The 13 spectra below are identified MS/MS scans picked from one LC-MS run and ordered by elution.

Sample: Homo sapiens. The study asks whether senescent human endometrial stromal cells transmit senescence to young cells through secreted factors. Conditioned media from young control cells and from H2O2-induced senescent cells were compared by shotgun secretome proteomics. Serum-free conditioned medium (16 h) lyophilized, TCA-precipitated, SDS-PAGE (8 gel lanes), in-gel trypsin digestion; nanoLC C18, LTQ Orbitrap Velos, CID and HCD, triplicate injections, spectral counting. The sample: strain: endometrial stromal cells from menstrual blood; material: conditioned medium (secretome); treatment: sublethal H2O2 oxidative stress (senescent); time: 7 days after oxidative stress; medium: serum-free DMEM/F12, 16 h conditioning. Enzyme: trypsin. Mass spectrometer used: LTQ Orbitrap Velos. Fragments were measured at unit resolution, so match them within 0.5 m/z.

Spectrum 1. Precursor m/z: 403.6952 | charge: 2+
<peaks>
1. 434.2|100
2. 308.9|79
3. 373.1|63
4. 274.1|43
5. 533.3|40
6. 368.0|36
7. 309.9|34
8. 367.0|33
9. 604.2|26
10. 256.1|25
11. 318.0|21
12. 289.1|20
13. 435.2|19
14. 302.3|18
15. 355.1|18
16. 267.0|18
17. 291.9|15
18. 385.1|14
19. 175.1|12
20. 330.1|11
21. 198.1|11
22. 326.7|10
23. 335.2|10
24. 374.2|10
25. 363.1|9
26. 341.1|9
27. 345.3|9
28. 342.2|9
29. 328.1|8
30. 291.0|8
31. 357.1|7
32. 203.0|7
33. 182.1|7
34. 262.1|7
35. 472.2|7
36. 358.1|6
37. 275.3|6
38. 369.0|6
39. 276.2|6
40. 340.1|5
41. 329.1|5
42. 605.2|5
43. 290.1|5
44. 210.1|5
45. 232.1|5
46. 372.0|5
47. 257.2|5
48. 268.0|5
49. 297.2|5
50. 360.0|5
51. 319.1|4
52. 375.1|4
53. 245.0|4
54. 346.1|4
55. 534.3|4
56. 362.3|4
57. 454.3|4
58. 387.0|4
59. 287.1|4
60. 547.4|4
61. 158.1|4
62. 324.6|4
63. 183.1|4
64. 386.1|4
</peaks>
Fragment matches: {"434.2": "y3", "373.1": "b4", "274.1": "b3", "533.3": "y4", "604.2": "y5", "256.1": "b3-H2O", "435.2": "y3 isotope", "355.1": "b4-H2O", "175.1": "y1 or a2", "335.2": "y2", "374.2": "b4 isotope", "203.0": "b2", "472.2": "b5", "605.2": "y5 isotope", "534.3": "y4 isotope", "454.3": "b5-H2O", "158.1": "y1-NH3"}
Candidate: DSAVVC[Carbamidomethyl]R (99%)
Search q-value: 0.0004
Measured neutral mass: 805.376 Da
Stretches of unproven order: D1-S2, C6-R7

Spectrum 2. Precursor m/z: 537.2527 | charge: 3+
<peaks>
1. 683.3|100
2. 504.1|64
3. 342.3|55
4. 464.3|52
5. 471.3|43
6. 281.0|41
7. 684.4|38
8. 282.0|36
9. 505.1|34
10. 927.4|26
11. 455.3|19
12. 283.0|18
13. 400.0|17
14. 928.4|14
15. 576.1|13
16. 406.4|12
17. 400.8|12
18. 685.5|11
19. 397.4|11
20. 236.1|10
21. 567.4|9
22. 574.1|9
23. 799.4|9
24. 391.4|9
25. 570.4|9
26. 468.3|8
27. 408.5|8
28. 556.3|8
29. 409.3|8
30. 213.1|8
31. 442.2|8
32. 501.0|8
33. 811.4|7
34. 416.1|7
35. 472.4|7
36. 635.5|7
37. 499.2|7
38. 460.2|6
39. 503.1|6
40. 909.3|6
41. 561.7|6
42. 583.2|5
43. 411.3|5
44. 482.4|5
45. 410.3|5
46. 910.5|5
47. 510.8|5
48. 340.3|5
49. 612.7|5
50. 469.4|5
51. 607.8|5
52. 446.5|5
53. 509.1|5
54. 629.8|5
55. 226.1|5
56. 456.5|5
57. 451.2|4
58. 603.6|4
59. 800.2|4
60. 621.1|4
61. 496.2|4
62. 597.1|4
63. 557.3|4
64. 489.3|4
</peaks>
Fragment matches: {"683.3": "y7", "342.3": "y7^2+", "464.3": "b9^2+", "471.3": "y5", "927.4": "b9", "455.3": "b9-H2O^2+", "400.0": "b8^2+", "928.4": "b9 isotope", "576.1": "y12^2+", "406.4": "y8^2+", "397.4": "y8-H2O^2+", "236.1": "y5^2+", "574.1": "b6", "799.4": "b8", "391.4": "b8-H2O^2+", "570.4": "b11^2+", "556.3": "b6-H2O", "442.2": "b4-H2O", "811.4": "y8", "472.4": "y5 isotope", "499.2": "b5-H2O", "460.2": "b4", "800.2": "b8 isotope", "557.3": "b6-H2O isotope"}
Candidate: ELGC[Carbamidomethyl]GGPQQPDPAAGR (90%)
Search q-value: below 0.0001
Measured neutral mass: 1608.736 Da
Stretches of unproven order: E1-C4, P7-Q8, P10-D11, P12-R16

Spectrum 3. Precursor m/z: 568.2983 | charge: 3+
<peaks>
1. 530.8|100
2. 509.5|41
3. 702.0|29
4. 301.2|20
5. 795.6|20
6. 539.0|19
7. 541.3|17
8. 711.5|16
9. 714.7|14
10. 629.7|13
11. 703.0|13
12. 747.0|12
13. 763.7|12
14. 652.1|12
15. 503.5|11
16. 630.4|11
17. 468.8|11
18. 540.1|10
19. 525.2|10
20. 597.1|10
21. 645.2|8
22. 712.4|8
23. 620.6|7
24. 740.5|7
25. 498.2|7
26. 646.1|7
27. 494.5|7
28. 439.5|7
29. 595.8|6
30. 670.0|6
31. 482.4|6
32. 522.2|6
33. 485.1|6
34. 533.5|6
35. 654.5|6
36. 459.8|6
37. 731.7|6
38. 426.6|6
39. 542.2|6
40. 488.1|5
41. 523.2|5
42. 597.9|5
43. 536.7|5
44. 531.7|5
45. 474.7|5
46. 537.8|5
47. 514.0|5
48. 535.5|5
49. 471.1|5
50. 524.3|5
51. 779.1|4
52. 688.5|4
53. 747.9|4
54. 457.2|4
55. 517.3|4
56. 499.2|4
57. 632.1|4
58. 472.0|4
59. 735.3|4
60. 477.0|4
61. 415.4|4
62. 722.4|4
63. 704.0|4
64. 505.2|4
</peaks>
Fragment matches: {"530.8": "y14^3+", "702.0": "b12^2+", "301.2": "y3", "795.6": "y14^2+", "539.0": "b9^2+", "629.7": "y11^2+", "747.0": "y13^2+", "740.5": "y7"}
Candidate: IPSM[Oxidation]PM[Oxidation]HHINLVPGK (99%)
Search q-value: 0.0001
Measured neutral mass: 1701.873 Da
Stretches of unproven order: S3-M4, P5-H8, N10-V12, P13-K15

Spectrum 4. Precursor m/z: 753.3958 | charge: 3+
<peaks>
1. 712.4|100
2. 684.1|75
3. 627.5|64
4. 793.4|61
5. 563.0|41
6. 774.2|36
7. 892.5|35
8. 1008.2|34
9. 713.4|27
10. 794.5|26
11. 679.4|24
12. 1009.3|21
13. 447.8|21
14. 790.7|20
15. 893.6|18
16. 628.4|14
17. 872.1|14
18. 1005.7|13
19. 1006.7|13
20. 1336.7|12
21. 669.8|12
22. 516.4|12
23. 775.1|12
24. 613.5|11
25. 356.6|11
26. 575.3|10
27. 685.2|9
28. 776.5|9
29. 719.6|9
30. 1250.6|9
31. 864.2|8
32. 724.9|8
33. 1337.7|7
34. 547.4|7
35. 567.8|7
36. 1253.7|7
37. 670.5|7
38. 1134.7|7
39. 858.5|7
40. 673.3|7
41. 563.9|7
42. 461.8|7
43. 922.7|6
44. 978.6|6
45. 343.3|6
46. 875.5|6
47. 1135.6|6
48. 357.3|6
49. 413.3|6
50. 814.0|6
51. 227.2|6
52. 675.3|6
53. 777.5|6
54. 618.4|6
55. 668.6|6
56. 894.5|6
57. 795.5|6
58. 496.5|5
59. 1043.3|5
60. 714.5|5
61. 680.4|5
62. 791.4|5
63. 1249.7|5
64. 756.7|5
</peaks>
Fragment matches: {"712.4": "b6", "684.1": "b12^2+", "627.5": "b11^2+", "793.4": "y6", "563.0": "b10^2+", "774.2": "y13^2+", "892.5": "y7", "1008.2": "y17^2+", "713.4": "b6 isotope", "794.5": "y6 isotope", "679.4": "y5", "790.7": "b14^2+", "893.6": "y7 isotope", "872.1": "b15^2+", "1005.7": "y8", "1336.7": "y11", "516.4": "y4", "356.6": "b6^2+", "575.3": "b5", "1337.7": "y11 isotope", "567.8": "y9^2+", "1253.7": "b11", "1134.7": "y9", "461.8": "b8^2+", "978.6": "b17^2+", "875.5": "y7-NH3", "1135.6": "y9 isotope", "227.2": "b2-NH3", "618.4": "b11-H2O^2+", "680.4": "y5 isotope", "791.4": "b7-H2O", "1249.7": "y10"}
Candidate: SRPSFHPLSDELVNYVNKR (99%)
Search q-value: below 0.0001
Measured neutral mass: 2257.166 Da
Stretches of unproven order: S1-R2, P3-F5, P7-L8, V16-N17, K18-R19

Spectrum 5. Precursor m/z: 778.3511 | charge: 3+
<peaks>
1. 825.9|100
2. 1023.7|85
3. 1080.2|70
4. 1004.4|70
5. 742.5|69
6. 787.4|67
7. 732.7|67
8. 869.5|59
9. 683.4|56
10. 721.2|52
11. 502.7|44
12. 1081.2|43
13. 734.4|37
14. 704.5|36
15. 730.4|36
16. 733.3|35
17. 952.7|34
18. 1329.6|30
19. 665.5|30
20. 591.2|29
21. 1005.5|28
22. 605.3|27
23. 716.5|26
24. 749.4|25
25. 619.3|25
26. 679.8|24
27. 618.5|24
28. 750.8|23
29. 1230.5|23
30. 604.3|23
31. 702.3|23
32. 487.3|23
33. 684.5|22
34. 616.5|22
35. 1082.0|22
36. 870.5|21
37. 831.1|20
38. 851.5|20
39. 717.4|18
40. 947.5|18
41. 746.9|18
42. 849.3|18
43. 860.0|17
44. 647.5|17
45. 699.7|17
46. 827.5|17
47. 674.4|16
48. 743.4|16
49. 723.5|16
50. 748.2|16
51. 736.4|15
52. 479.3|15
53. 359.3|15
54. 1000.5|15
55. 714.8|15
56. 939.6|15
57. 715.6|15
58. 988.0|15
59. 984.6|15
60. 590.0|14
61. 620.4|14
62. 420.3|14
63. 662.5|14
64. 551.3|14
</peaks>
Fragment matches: {"825.9": "y15^2+", "1023.7": "b21^2+", "1080.2": "b22^2+", "1004.4": "y10", "787.4": "y8", "732.7": "y14^2+", "869.5": "b9", "683.4": "b8", "502.7": "y10^2+", "730.4": "y7", "952.7": "y18^2+", "1329.6": "b13", "665.5": "b13^2+ or b8-H2O", "1005.5": "y10 isotope", "1230.5": "b12", "487.3": "y4 or b6", "684.5": "b8 isotope", "616.5": "y5", "870.5": "b9 isotope", "831.1": "b17^2+", "851.5": "b9-H2O", "947.5": "y9", "359.3": "y3 or b4", "1000.5": "b10", "988.0": "y19^2+ or b20^2+"}
Candidate: FGPGAGPVWMDDVGC[Carbamidomethyl]GGGEQALR (99%)
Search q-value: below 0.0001
Measured neutral mass: 2332.031 Da
Stretches of unproven order: F1-A5, G6-V8, E19-A21

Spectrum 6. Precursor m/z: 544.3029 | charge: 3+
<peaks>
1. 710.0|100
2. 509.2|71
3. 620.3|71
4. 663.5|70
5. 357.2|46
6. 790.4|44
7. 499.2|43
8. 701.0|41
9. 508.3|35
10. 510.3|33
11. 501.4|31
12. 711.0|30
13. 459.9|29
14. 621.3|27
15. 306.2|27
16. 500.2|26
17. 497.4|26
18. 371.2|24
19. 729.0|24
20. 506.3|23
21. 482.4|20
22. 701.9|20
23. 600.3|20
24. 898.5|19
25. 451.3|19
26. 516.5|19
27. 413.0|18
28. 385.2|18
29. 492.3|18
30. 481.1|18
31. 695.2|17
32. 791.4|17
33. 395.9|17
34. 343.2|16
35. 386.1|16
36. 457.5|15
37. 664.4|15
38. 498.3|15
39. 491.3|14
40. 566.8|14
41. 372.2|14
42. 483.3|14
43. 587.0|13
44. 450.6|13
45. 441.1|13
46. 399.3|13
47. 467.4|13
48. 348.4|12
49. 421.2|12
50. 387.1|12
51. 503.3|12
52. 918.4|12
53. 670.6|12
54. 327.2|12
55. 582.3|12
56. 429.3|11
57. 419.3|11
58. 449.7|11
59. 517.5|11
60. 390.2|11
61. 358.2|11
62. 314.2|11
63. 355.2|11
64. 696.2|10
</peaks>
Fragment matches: {"710.0": "y13^2+", "620.3": "y5", "663.5": "b13^2+", "357.2": "b7^2+", "790.4": "y7", "499.2": "b5", "459.9": "y8^2+", "621.3": "y5 isotope", "306.2": "y2", "371.2": "b4", "729.0": "b14^2+", "506.3": "b10^2+", "600.3": "b6", "898.5": "b9", "516.5": "y9^2+", "791.4": "y7 isotope", "395.9": "y7^2+", "343.2": "a4", "566.8": "y10^2+", "421.2": "b8^2+", "918.4": "y8", "582.3": "b6-H2O", "419.3": "y3", "314.2": "b3"}
Candidate: VITGQTLQGLSNLMR (99%)
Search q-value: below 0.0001
Measured neutral mass: 1629.887 Da
Stretches of unproven order: V1-I2, S11-N12

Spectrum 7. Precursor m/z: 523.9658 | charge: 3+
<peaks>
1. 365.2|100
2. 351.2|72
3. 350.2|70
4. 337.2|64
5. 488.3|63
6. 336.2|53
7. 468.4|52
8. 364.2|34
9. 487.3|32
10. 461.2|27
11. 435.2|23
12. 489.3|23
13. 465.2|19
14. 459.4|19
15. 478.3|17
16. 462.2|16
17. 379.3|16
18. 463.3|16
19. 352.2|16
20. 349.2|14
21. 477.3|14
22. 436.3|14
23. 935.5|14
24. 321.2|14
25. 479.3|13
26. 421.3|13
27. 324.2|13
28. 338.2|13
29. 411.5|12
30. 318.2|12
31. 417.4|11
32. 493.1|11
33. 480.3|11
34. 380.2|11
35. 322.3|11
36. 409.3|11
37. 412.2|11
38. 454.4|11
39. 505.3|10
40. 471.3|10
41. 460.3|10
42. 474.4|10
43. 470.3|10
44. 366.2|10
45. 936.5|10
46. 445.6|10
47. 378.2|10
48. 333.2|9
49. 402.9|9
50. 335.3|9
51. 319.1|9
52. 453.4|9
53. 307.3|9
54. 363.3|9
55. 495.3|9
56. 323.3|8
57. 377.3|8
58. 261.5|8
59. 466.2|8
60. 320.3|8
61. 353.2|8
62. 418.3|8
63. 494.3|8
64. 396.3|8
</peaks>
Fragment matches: {"336.2": "b3", "468.4": "b8^2+", "935.5": "b8", "321.2": "y2-NH3", "318.2": "b3-H2O or y5^2+", "505.3": "y4-NH3 or y8^2+", "936.5": "b8 isotope"}
Candidate: TPHLLLM[Oxidation]LLPSYR (90%)
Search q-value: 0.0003
Measured neutral mass: 1568.876 Da
Stretches of unproven order: T1-H3, L4-L8, L9-R13

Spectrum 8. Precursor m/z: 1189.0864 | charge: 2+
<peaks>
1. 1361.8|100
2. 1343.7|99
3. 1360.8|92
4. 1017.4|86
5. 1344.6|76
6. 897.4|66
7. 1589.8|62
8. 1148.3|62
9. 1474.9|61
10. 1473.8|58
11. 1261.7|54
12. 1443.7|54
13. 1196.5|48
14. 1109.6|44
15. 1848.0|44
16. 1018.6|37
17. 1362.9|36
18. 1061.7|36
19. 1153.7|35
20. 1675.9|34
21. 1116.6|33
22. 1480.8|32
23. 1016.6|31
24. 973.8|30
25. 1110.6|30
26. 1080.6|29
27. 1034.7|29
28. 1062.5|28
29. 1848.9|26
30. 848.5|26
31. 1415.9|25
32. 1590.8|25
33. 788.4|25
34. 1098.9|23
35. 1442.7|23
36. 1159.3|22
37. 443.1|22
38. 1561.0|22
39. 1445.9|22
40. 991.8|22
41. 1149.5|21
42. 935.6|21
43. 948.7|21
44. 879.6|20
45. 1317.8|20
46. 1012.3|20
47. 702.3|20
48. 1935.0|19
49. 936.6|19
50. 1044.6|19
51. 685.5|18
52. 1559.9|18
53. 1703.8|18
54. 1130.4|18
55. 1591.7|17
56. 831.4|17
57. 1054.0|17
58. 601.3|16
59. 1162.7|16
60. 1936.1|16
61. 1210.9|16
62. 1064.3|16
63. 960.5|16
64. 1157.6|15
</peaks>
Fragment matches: {"1343.7": "y13", "1344.6": "y13 isotope", "897.4": "y9", "1589.8": "y15", "1196.5": "y12", "1109.6": "y11", "1153.7": "a10", "1480.8": "b13", "1016.6": "b9-H2O", "1110.6": "y11 isotope", "1034.7": "b9", "1590.8": "y15 isotope", "788.4": "b7", "1442.7": "y14", "935.6": "b8", "948.7": "b18^2+", "1935.0": "b19-H2O", "1936.1": "b19-H2O isotope"}
Candidate: KPSTFNLFVFSPDTGAVSGSYR (90%)
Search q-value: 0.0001
Measured neutral mass: 2376.158 Da
Stretches of unproven order: K1-L7, P12-D13, T14-S18, G19-R22

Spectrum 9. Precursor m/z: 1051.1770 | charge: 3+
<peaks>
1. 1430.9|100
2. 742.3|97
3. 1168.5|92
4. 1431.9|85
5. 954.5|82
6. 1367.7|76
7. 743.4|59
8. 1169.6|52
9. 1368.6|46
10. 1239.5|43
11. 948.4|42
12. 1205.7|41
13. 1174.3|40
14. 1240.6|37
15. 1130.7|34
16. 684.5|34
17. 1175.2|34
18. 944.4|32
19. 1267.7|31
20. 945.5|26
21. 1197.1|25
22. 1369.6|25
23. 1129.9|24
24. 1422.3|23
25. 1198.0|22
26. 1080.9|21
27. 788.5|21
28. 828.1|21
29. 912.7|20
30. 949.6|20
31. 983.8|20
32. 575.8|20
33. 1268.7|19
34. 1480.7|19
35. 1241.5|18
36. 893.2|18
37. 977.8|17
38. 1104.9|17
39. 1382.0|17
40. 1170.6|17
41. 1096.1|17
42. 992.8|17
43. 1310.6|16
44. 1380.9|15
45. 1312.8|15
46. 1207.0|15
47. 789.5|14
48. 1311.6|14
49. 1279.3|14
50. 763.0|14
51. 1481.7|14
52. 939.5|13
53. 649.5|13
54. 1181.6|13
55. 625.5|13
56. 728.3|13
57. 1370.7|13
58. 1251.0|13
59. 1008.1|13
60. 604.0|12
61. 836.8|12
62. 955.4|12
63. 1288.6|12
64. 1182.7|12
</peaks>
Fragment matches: {"1430.9": "y25^2+", "742.3": "y5", "1168.5": "y9", "954.5": "y25^3+", "1367.7": "y12 or b11-NH3", "743.4": "y5 isotope", "1169.6": "y9 isotope", "1239.5": "y10", "1205.7": "b22^2+", "1174.3": "y21^2+", "1240.6": "y10 isotope", "684.5": "y12^2+", "944.4": "y7", "788.5": "y14-H2O^2+ or b6-NH3", "912.7": "b16-H2O^2+", "893.2": "b15^2+", "1104.9": "b20^2+", "992.8": "b18^2+", "1310.6": "y11", "1311.6": "y11 isotope", "649.5": "b5", "1181.6": "b10-NH3", "1182.7": "b10-NH3 isotope"}
Candidate: QYPLFRPPAQWSSLLGAAHSSDYSMWR (90%)
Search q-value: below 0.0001
Measured neutral mass: 3150.509 Da
Stretches of unproven order: Q1-Y2, P3-F5, P7-L15, H19-S20, S21-D22, Y23-R27

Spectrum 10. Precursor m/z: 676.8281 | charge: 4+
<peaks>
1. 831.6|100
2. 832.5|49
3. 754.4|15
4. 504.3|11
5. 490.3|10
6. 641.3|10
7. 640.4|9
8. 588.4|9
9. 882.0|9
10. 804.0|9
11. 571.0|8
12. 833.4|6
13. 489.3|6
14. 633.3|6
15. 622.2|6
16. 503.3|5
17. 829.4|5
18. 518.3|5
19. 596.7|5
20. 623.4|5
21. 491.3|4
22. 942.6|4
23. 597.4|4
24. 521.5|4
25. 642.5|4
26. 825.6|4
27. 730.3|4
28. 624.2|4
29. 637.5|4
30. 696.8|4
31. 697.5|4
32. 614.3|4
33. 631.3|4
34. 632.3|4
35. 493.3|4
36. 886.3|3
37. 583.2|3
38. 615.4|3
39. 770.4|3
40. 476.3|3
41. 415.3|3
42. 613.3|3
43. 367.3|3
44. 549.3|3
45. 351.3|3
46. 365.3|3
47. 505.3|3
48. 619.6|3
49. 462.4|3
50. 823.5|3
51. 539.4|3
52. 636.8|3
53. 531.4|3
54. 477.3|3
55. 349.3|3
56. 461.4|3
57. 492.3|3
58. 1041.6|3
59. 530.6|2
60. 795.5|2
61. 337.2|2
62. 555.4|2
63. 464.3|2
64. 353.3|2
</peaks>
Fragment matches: {"831.6": "y21^3+", "754.4": "y12^2+", "588.4": "y15^3+", "882.0": "y15^2+", "804.0": "y13^2+", "942.6": "b8", "1041.6": "b9", "795.5": "b7"}
Candidate: IVPSPDWFVGVDSLDLC[Carbamidomethyl]DGDRWR (99%)
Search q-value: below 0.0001
Measured neutral mass: 2703.283 Da
Stretches of unproven order: I1-V2, P3-W7, D12-R23

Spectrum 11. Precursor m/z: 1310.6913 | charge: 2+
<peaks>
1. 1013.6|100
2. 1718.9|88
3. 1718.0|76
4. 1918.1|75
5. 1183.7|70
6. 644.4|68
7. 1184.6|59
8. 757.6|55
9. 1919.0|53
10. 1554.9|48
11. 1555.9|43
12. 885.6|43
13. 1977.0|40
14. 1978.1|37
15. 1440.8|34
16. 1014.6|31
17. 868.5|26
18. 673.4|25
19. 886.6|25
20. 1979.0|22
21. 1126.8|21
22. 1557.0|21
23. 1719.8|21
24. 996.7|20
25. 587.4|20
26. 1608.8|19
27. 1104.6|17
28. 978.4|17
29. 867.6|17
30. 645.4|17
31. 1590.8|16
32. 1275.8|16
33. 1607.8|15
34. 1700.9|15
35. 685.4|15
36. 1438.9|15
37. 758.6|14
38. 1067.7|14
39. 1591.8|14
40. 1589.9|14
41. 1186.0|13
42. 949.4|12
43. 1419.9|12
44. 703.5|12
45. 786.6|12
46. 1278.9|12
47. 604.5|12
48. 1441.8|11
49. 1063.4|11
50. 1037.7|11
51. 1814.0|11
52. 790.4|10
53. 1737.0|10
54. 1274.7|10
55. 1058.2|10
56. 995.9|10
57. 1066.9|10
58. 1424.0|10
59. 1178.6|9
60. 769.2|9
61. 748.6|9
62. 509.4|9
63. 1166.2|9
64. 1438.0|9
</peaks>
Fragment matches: {"1013.6": "y9", "1718.9": "b16-NH3", "1718.0": "y15", "1918.1": "y17", "1183.7": "y11", "644.4": "y6", "1184.6": "y11 isotope", "757.6": "y7", "1919.0": "y17 isotope", "1554.9": "y14", "1555.9": "y14 isotope", "885.6": "y8", "1977.0": "b18", "1978.1": "b18 isotope", "1440.8": "y13", "1014.6": "y9 isotope", "868.5": "y8-NH3", "886.6": "y8 isotope", "1126.8": "y10", "1719.8": "b16-NH3 isotope", "587.4": "y5", "867.6": "y8-H2O", "645.4": "y6 isotope", "1590.8": "b15-NH3", "1607.8": "b15", "1700.9": "y15-NH3", "685.4": "b7-H2O", "758.6": "y7 isotope", "1591.8": "b15-NH3 isotope", "1589.9": "b15-H2O", "703.5": "b7", "604.5": "b6", "1441.8": "y13 isotope", "1814.0": "y16-NH3", "790.4": "b8"}
Candidate: GSQAFLVSIYNEQGIQQIGLELGR (99%)
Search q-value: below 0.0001
Measured neutral mass: 2619.368 Da
Stretches of unproven order: G1-L6, E12-Q13, L20-R24

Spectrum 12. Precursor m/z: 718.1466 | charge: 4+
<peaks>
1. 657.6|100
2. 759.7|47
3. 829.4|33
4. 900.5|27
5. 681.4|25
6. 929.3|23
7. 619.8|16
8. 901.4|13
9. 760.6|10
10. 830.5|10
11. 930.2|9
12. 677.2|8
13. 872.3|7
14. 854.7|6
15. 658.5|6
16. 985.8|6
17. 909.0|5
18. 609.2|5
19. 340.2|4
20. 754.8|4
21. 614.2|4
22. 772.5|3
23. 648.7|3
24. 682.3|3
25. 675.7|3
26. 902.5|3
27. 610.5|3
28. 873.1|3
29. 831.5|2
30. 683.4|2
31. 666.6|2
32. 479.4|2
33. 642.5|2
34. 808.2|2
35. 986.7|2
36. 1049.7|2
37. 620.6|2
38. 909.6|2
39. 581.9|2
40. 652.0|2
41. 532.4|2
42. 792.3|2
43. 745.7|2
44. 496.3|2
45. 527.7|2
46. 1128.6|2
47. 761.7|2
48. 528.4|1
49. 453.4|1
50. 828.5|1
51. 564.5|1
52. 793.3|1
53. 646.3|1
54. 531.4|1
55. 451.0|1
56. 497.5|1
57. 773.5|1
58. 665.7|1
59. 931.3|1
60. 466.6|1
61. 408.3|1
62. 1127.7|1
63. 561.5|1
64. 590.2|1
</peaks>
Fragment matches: {"657.6": "b18^3+", "759.7": "b14^2+", "829.4": "y6", "900.5": "y7", "681.4": "y17^3+ or b19^3+", "929.3": "b17^2+", "619.8": "b17^3+", "901.4": "y7 isotope", "830.5": "y6 isotope", "677.2": "y11^2+", "872.3": "b16^2+", "985.8": "b18^2+", "609.2": "y4", "772.5": "y5", "808.2": "b15^2+", "1049.7": "b20^2+", "773.5": "y5 isotope"}
Candidate: VSEGKDVLLLVHNLPQNLAGYIWYK (99%)
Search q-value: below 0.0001
Measured neutral mass: 2868.557 Da
Stretches of unproven order: V1-L14, I22-K25

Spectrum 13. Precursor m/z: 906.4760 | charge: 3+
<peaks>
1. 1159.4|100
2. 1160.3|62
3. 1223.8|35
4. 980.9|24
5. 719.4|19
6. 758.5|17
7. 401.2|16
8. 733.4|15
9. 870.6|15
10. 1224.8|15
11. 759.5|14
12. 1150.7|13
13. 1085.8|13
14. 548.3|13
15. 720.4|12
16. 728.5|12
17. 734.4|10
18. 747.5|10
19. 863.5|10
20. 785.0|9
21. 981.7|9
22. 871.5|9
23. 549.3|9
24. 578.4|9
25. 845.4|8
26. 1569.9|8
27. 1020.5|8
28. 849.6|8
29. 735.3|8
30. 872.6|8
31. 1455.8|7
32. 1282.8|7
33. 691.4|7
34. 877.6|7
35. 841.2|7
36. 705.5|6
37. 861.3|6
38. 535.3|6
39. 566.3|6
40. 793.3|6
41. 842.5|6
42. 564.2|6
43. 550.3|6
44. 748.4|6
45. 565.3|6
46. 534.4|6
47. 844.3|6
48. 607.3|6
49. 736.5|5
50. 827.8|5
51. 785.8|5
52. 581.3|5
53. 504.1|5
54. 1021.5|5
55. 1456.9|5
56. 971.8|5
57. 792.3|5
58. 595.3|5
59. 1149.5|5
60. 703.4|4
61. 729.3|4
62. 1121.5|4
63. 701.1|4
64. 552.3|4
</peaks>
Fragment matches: {"1159.4": "b21^2+", "1223.8": "b22^2+", "980.9": "b18^2+", "719.4": "b14-H2O^2+", "758.5": "y6", "401.2": "y3", "1085.8": "b20^2+", "548.3": "y4", "728.5": "b14^2+", "747.5": "y19^3+", "785.0": "b15^2+", "1020.5": "y8", "1455.8": "b14", "1021.5": "y8 isotope", "1456.9": "b14 isotope", "1149.5": "y9"}
Candidate: GPPIILEATLHLAEIEDM[Oxidation]PLFEPR (90%)
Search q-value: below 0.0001
Measured neutral mass: 2716.406 Da
Stretches of unproven order: G1-I5, L6-E14, D17-M18, P19-L20, P23-R24